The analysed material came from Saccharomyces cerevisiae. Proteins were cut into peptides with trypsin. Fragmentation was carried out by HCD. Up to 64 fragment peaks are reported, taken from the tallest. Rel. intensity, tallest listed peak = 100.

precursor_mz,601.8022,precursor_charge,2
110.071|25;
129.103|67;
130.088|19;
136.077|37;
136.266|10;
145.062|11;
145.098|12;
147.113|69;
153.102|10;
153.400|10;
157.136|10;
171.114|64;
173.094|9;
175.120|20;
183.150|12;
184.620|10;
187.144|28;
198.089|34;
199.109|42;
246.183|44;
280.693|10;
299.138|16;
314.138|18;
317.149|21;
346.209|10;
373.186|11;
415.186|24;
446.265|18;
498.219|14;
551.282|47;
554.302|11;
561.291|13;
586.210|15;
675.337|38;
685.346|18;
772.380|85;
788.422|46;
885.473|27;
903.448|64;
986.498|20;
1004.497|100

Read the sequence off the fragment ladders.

A neutral mass of 1201.590 Da follows from the precursor at m/z 601.8022 with charge 2+.

The y series is read from the C-terminus and starts from water plus a proton (19.018):
y1 147.113: +128.095 = K
y2 246.183: +99.070 = V
y4 446.265: +200.082 = a gap that fits A + E (order open)
y5 561.291: +115.026 = D
y6 675.337: +114.046 = N
y7 788.422: +113.085 = L/I
y8 903.448: +115.026 = D
y9 1004.497: +101.049 = T
Gap between the last y ion and the whole peptide (MH+): 198.10 = a gap that fits P + T (order open)

b series read N-terminus first; origin at a proton (1.007):
b2 199.109: +198.102 = a gap that fits P + T (order open)
b4 415.186: +216.077 = a gap that fits C + L/I, or D + T, or E + S (order open)

Putting the steps together: [gap 198.102]TDLND[gap 200.082]VK. This is not a full sequence. Leu and Ile weigh the same, so both are written L.

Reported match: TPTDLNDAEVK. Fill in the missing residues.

- TP: calculated 198.100, observed 198.102
- AE: calculated 200.080, observed 200.082
Peptide mass: 1201.583 Da (calculated).

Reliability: 0.99
Ion assignments: y1 (147.113) | y2 (246.183) | y4 (446.265) | y5 (561.291) | y6 (675.337) | y7 (788.422) | y8 (903.448) | y9 (1004.497) | y10²⁺ (551.282) | b2 (199.109) | b4 (415.186) | y1-H2O (129.103) | y1-NH3 (130.088) | a2 (171.114) | int(PTD) (314.138)